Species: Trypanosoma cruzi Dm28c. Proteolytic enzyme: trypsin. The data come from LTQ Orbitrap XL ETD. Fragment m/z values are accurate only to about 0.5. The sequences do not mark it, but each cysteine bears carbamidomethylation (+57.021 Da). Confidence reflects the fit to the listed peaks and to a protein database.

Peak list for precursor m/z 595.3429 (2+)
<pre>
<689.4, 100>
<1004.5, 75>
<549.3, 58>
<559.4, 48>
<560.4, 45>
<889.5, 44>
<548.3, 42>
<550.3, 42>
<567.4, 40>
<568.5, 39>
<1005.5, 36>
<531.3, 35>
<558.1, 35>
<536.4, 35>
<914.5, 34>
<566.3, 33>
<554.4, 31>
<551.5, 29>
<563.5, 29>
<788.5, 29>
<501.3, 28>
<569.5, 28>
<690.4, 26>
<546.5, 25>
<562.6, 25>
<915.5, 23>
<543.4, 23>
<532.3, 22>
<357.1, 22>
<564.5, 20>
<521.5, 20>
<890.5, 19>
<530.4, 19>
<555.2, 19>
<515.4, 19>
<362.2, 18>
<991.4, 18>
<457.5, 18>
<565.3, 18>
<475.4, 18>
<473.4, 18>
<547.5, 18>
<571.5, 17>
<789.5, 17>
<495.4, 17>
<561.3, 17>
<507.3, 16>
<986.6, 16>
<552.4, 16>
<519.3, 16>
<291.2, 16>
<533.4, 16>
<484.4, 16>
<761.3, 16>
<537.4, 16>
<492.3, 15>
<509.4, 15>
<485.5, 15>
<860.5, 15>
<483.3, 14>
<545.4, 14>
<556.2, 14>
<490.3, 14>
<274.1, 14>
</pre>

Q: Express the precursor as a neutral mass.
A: 1188.671 Da, i.e. (m/z − 1.00728) × 2.

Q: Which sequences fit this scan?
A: GKDTVTLLASGK [very strong, 99%]

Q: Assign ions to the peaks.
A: 291.2 [y(3)], 362.2 [y(4)], 475.4 [y(5)], 689.4 [y(7)], 788.5 [y(8)], 889.5 [y(9)], 1004.5 [y(10)], 501.3 [b(5)], 986.6 [b(10)], 274.1 [y(3)-NH3], 483.3 [b(5)-H2O], 690.4 [y(7) 13C], 789.5 [y(8) 13C], 890.5 [y(9) 13C], 1005.5 [y(10) 13C]

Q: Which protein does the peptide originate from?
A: Retrotransposon hot spot (RHS) protein (TCDM_06700, V5BBB7), residues 156 to 167; the same sequence is also encoded elsewhere (other genes: 1).

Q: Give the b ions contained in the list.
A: b5 and b10.

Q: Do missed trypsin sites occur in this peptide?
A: No cut occurred after K2, so the count is 1.